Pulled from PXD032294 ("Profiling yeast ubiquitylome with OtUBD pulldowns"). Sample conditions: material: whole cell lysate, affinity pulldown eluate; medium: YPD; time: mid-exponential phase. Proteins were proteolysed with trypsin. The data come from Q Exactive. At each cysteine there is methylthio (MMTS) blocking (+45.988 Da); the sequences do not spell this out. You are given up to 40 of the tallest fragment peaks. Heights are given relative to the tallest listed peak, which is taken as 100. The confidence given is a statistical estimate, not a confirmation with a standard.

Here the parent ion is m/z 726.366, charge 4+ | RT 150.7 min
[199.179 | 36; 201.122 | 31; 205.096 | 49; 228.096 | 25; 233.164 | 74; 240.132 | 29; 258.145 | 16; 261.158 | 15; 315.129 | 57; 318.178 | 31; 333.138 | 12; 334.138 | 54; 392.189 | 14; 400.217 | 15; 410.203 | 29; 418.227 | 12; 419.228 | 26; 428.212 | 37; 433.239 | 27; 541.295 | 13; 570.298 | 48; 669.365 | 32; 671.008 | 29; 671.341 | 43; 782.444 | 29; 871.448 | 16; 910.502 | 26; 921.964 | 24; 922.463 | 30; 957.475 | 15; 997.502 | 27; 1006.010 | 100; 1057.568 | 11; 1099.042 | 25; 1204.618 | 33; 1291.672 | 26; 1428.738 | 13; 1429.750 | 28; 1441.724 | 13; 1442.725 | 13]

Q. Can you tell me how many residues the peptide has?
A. 27 residues in total.

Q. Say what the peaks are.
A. 201.12 (SI internal), 205.10 (FG internal), 228.10 (b3-H2O), 233.16 (LF-CO internal), 240.13 (GSI-H2O internal), 258.15 (GSI internal), 261.16 (LF internal), 315.13 (b4-H2O), 318.18 (LFG internal), 333.14 (b4), 334.14 (FGE internal), 428.21 (b5-H2O), 433.24 (y4), 541.30 (b6-H2O), 570.30 (y5), 669.37 (y6), 671.01 (y18^3+), 671.34 (y18^3+ isotope), 782.44 (y7), 871.45 (y15^2+), 910.50 (y8), 921.96 (y16^2+), 922.46 (y16^2+ isotope), 957.48 (y17^2+), 997.50 (y18-NH3^2+), 1006.01 (y18^2+), 1057.57 (y9), 1099.04 (y20^2+), 1291.67 (y11), 1428.74 (y12)

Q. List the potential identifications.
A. STGSILFGEPATNAQHSFFQLVHQGTK [almost certain, 99%]